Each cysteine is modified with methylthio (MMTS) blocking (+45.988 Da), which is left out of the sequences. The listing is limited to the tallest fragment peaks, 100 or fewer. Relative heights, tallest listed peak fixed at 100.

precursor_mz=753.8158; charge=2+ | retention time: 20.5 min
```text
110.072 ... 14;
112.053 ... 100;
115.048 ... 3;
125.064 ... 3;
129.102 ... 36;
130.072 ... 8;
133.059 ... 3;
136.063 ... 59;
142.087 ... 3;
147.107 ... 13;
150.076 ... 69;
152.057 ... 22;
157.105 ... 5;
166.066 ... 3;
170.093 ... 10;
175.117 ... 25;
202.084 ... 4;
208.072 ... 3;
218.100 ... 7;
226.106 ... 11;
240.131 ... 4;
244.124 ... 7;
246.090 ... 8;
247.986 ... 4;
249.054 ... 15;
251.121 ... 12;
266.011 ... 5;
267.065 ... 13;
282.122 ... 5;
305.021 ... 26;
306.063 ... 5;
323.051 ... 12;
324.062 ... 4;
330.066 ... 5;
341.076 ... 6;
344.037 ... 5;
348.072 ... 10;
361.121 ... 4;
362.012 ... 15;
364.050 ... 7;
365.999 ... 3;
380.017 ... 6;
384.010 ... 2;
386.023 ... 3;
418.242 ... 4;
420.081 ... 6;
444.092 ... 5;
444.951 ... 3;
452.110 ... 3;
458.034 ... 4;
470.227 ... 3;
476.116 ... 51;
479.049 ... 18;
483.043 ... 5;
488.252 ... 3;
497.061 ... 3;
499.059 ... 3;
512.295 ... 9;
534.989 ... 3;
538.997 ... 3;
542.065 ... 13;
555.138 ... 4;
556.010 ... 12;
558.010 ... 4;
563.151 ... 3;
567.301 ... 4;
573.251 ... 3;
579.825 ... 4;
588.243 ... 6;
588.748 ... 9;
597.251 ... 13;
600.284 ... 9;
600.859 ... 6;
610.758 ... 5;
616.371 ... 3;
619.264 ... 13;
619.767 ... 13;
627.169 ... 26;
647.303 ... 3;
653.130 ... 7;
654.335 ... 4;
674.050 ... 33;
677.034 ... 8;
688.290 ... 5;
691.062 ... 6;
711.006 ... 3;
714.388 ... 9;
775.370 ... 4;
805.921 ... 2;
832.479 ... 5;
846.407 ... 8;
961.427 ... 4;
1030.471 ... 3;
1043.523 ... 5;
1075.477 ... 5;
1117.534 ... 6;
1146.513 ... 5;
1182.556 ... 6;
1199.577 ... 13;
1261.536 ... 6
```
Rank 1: NMDANDAQNDKDR
How sure: 90%
Precursor error: +0.4 ppm; Intensity explained: 9%; Bonds covered: 9 of 12; Precursor neutral mass: 1505.617 Da; Order not fixed by the main ion series: N1-M2, N9-D10, K11-D12
Ion assignments: y_1 (175.117); a_2 (218.100); b_2 (246.090); b_3 (361.121); y_3 (418.242); y_5 (647.303); y_12-NH3 2+ (688.290); y_6 (775.370); y_7 (846.407); y_8 (961.427); y_9 (1075.477); y_10 (1146.513); y_11 (1261.536)

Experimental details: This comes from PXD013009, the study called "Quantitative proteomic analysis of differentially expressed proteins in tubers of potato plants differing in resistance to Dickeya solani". This sample is of Solanum tuberosum origin. Recorded for this sample: material: tuber tissue. For digestion, trypsin was used. Data acquired on Q Exactive.